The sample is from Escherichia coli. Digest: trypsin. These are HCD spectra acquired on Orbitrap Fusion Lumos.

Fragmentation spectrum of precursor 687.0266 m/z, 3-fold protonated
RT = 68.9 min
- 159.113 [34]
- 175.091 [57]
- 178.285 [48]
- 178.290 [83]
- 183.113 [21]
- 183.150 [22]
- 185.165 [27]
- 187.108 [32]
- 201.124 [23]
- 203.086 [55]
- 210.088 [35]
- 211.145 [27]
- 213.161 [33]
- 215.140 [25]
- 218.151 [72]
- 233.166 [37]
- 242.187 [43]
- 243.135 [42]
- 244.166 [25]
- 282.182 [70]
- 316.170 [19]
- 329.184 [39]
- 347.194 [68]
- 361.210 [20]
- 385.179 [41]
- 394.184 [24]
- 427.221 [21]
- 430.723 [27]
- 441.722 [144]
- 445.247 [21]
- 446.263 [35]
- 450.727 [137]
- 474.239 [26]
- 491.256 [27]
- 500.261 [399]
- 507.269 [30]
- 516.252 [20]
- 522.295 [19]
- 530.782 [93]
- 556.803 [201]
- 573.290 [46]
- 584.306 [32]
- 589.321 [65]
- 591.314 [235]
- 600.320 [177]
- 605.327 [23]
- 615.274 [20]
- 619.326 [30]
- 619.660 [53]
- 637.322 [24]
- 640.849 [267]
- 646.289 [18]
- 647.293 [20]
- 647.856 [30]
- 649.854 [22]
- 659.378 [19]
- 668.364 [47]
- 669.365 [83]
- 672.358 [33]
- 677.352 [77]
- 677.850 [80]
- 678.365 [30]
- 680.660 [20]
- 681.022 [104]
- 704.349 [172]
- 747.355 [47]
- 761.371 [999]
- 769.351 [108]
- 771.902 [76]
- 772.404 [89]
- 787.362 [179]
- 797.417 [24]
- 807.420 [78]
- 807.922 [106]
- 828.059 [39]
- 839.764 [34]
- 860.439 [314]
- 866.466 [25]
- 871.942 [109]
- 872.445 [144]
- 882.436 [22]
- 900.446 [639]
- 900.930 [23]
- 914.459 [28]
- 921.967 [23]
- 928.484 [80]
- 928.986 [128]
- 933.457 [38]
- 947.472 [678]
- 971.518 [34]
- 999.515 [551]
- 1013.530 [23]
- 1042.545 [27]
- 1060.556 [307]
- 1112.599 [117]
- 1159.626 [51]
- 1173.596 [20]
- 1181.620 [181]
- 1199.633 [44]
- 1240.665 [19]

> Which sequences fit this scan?
1. DRVEDATLVLSVGDE[Methyl]VEAK (90%)

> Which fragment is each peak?
159.113 = SV-CO internal, 185.165 = LV-CO internal, 187.108 = SV internal, 201.124 = y2-NH3, 213.161 = LV internal, 215.140 = TL internal, 218.151 = y2, 243.135 = E[Methyl]V internal, 329.184 = y3-H2O, 347.194 = y3, 385.179 = b7-H2O++, 394.184 = b7++, 430.723 = y8++, 441.722 = b8-H2O++, 446.263 = y4, 450.727 = b8++, 474.239 = y9++, 491.256 = b9-H2O++, 500.261 = b9++, 530.782 = y10++, 556.803 = b10++, 589.321 = y5, 591.314 = b11-H2O++, 600.320 = b11++, 615.274 = b5, 640.849 = b12-H2O++, 649.854 = b12++, 669.365 = b13-H2O++, 678.365 = b13++, 681.022 = p-H2O+++, 704.349 = y6, 761.371 = y7, 769.351 = b7-H2O, 771.902 = y15-NH3++, 772.404 = y15-NH3++ isotope, 787.362 = b7, 860.439 = y8, 872.445 = a8, 882.436 = b8-H2O, 900.446 = b8, 947.472 = y9, 971.518 = a9, 999.515 = b9, 1042.545 = y10-H2O, 1060.556 = y10, 1112.599 = b10, 1159.626 = y11, 1181.620 = b11-H2O, 1199.633 = b11

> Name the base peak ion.
The ion observed at m/z 761.371 is y7. It represents the last 7 residues (GDEVEAK), charge 1+.

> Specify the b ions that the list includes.
b5, b7, b8, b9, b10, b11, b12 and b13.